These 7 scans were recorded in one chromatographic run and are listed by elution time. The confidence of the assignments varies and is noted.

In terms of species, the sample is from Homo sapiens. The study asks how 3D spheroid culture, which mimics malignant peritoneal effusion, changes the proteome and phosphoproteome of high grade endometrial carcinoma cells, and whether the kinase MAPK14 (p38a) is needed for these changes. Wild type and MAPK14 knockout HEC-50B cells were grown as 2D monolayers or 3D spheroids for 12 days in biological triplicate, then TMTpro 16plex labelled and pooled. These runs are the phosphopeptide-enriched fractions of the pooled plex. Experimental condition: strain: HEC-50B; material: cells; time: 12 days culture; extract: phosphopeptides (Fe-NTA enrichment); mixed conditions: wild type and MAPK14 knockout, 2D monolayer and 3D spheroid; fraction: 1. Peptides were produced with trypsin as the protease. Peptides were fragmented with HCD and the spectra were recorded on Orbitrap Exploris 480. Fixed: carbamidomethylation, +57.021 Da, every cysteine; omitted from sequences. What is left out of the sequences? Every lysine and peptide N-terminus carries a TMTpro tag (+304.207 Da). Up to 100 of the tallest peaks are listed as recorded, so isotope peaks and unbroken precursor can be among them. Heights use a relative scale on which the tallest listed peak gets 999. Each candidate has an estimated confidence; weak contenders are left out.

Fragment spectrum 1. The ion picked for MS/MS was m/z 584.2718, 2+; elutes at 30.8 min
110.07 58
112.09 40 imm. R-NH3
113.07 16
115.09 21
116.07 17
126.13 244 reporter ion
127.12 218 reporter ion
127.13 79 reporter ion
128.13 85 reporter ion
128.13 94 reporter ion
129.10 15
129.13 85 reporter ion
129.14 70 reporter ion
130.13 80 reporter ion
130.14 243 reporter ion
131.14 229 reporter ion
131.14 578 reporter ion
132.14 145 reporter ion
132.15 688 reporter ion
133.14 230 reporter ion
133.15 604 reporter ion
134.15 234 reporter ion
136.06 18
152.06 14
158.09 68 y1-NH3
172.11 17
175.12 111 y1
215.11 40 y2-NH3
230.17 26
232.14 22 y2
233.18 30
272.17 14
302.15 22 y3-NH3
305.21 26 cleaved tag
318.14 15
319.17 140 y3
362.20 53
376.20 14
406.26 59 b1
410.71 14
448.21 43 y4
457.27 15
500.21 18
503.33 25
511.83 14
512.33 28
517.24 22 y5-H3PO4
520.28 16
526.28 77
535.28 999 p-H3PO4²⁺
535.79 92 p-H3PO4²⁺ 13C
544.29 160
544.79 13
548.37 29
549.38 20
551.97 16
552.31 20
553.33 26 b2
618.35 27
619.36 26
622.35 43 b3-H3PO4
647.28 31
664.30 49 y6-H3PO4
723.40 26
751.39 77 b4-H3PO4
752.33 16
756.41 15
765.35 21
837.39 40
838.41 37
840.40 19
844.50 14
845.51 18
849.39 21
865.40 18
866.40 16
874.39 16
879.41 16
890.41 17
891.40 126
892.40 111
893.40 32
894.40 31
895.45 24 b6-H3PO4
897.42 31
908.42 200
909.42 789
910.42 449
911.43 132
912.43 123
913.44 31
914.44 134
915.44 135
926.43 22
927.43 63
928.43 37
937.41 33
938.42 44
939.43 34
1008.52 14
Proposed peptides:
1. TFS(ph)ESGR, probability 99%
Theoretical neutral mass: 1166.5294 Da
Error: -0.3 ppm
Measured neutral mass: 1166.529 Da

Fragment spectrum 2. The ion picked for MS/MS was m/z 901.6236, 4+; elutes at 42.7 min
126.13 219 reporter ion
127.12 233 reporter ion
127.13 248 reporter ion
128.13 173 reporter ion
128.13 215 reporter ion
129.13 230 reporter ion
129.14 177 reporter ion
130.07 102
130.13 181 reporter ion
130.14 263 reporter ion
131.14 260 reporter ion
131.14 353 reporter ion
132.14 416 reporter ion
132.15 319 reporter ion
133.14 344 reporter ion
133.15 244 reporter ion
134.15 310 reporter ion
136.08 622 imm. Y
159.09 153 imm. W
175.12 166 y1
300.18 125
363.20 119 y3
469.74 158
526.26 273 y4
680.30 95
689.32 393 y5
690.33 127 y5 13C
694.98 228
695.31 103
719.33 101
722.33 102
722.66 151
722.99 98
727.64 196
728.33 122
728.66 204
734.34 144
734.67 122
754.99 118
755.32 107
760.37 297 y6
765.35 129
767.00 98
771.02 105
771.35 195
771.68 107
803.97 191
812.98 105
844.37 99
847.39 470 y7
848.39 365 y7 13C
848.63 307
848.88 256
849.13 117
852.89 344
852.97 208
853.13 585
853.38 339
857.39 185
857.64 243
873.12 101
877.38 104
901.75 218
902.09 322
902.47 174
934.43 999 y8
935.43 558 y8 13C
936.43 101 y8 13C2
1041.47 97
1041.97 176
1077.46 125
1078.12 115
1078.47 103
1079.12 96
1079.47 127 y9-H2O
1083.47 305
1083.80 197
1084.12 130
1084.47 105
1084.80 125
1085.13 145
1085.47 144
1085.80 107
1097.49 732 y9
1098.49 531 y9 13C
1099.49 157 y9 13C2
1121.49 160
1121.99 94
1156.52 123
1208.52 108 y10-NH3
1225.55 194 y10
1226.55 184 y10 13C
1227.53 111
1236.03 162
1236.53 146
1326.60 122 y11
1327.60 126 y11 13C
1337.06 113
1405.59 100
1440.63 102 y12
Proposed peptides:
1. S(ph)RS(ph)HSDNDRPNCSWNTQYSSAYYTSR, probability 80%
2. S(ph)RSHS(ph)DNDRPNCSWNTQYSSAYYTSR, probability 15%
The peaks do not settle the modification site.
Measured neutral mass: 3602.465 Da

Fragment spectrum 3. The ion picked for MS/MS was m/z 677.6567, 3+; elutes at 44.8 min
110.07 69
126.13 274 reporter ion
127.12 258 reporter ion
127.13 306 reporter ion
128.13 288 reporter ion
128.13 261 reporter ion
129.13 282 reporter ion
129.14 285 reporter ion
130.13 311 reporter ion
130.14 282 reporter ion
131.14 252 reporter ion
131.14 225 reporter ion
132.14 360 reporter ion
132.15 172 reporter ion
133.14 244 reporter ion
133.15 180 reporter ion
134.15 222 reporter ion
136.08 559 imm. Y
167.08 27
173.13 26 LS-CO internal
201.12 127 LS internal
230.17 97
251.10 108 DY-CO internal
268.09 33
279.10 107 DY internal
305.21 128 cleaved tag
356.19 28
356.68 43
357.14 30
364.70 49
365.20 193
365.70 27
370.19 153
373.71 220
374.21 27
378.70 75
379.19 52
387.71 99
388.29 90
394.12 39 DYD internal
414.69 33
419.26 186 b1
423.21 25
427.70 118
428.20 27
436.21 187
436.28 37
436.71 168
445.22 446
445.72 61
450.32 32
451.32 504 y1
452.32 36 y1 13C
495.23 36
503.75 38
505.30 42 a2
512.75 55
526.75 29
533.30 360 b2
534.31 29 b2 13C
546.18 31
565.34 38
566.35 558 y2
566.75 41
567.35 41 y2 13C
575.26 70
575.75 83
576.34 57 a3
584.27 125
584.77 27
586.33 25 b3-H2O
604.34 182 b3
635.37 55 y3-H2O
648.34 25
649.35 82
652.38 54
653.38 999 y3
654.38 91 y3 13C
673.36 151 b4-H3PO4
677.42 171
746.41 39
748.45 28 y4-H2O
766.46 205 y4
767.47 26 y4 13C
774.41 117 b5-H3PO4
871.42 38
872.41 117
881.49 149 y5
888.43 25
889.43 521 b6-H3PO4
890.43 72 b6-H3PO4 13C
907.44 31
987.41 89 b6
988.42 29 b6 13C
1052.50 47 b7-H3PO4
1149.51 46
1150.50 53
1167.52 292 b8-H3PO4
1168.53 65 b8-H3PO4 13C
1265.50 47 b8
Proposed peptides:
1. NNAS(ph)TDYDLSDK, probability 95%
Theoretical neutral mass: 2029.9491 Da
Error: -0.4 ppm
Measured neutral mass: 2029.948 Da

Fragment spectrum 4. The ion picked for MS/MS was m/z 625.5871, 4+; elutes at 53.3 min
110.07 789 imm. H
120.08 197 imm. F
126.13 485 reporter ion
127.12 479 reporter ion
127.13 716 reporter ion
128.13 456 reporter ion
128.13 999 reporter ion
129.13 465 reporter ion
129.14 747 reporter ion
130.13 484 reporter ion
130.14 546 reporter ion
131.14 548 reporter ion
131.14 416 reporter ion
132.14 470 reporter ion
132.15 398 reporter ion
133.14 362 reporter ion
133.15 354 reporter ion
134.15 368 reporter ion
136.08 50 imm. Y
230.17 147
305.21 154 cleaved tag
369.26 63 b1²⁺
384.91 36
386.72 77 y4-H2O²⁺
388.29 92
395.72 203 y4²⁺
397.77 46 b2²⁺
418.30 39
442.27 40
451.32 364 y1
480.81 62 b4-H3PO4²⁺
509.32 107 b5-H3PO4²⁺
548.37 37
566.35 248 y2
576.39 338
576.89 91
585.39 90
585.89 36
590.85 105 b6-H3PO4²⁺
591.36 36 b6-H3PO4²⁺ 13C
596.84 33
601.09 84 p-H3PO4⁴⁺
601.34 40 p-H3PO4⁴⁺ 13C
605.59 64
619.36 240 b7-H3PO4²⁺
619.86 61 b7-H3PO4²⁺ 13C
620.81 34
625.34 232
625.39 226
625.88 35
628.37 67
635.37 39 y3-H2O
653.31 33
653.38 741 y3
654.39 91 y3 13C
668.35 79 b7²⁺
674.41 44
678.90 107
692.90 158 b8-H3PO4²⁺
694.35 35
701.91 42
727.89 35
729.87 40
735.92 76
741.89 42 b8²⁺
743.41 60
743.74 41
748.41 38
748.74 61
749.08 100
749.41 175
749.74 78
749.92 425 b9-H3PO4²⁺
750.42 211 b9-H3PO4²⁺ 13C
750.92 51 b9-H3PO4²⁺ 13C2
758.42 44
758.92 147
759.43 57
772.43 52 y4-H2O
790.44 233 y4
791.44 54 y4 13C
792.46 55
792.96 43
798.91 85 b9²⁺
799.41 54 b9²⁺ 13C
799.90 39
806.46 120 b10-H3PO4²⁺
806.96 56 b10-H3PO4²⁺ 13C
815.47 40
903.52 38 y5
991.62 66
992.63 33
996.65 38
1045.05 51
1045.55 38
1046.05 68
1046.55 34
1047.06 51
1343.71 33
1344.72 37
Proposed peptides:
1. KGPS(ph)GYGFNLHSDK, probability 99%
Theoretical neutral mass: 2498.3141 Da
Error: +2.1 ppm
Measured neutral mass: 2498.319 Da

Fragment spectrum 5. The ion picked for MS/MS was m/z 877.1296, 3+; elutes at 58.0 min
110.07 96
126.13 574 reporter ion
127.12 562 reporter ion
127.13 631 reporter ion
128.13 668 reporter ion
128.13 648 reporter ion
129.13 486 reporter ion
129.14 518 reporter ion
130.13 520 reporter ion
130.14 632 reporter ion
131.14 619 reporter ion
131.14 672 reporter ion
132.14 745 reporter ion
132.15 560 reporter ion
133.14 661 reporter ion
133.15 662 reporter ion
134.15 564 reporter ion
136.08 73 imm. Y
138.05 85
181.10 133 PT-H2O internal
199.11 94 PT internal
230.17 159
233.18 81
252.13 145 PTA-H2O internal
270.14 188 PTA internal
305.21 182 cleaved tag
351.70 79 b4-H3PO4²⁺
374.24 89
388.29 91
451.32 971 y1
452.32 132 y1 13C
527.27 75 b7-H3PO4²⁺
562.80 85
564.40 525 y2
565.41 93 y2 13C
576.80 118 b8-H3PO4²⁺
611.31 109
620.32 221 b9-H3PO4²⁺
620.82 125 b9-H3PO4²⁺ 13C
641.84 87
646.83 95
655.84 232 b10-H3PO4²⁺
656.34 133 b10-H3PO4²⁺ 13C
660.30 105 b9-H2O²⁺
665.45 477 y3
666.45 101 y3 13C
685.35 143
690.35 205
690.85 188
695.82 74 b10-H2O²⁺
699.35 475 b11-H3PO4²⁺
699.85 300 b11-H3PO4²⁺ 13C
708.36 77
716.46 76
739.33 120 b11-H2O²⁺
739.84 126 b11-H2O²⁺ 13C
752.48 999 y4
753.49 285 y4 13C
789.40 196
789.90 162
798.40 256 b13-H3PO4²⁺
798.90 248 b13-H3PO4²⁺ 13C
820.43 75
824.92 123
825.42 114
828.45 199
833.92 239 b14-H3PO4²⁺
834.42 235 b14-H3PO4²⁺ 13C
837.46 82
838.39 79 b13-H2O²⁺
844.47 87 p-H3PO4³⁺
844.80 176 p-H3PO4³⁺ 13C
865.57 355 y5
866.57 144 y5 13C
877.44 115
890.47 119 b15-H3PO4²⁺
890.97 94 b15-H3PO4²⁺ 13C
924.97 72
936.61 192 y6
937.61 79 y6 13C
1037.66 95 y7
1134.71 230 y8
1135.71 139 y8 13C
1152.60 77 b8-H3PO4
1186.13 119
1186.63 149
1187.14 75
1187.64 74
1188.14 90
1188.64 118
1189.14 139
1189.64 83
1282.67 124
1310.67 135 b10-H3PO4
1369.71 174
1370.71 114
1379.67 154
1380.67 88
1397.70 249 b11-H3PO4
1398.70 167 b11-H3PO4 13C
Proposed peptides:
1. S(ph)GRDYSTVSASPTALSTLK, probability 90%
Theoretical neutral mass: 2628.3657 Da
Error: +0.5 ppm
Measured neutral mass: 2628.367 Da

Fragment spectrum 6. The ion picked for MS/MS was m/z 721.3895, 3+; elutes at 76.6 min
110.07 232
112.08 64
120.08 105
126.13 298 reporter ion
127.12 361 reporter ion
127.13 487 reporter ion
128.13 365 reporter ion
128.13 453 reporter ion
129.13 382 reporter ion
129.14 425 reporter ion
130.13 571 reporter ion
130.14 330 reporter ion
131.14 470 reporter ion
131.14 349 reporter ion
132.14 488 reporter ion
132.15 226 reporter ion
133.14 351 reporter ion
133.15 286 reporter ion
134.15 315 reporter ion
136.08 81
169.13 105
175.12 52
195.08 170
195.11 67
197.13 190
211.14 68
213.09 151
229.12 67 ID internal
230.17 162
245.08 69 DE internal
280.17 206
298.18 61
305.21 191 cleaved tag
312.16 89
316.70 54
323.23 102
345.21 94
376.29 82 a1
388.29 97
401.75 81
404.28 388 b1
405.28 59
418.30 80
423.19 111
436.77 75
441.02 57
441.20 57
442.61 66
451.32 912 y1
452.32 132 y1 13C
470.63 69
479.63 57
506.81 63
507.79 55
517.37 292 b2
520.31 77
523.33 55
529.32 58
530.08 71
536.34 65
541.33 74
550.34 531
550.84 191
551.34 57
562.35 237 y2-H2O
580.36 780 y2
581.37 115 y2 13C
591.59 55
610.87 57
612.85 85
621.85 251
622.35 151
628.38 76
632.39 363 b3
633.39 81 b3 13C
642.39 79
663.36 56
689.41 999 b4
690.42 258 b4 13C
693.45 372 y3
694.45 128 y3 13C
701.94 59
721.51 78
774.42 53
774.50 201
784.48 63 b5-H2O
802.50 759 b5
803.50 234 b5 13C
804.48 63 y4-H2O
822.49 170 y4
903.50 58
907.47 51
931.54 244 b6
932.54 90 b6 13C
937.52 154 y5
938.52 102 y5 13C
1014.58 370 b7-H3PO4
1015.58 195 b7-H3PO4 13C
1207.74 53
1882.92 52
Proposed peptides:
1. VIDGLET(ph)LDELEK, probability 99%
Theoretical neutral mass: 2161.1416 Da
Error: +2.3 ppm
Measured neutral mass: 2161.147 Da

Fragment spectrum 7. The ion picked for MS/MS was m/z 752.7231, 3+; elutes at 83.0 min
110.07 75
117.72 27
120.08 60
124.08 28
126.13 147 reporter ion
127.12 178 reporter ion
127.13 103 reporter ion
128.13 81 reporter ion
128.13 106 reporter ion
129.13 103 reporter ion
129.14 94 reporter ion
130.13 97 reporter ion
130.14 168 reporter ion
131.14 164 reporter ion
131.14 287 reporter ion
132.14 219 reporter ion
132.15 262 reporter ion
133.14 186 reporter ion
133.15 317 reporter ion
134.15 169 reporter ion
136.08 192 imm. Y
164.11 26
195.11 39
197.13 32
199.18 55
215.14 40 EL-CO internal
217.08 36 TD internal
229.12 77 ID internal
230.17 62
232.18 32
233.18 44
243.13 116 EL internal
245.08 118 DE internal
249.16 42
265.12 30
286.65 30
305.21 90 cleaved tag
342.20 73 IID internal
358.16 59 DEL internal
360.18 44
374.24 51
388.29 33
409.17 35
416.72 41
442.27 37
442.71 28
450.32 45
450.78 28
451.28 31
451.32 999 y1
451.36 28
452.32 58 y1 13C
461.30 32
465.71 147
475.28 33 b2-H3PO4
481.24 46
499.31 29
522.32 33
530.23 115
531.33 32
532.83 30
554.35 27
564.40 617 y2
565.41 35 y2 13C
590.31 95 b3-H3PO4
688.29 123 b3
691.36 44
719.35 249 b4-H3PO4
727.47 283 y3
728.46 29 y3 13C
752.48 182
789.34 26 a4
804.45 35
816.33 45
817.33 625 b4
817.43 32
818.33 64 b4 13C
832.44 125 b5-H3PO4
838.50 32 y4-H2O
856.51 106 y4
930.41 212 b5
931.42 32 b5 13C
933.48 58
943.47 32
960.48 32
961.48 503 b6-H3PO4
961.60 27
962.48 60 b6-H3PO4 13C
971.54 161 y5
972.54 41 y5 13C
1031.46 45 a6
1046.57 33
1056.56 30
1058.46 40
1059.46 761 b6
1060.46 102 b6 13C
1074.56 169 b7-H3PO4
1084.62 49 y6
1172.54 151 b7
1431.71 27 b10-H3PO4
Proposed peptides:
1. S(ph)TDELEIIDEYIK, probability 90%
2. ST(ph)DELEIIDEYIK, probability 10%
The peaks do not settle the modification site.
Theoretical neutral mass: 2255.1471 Da
Error: +0.2 ppm
Measured neutral mass: 2255.147 Da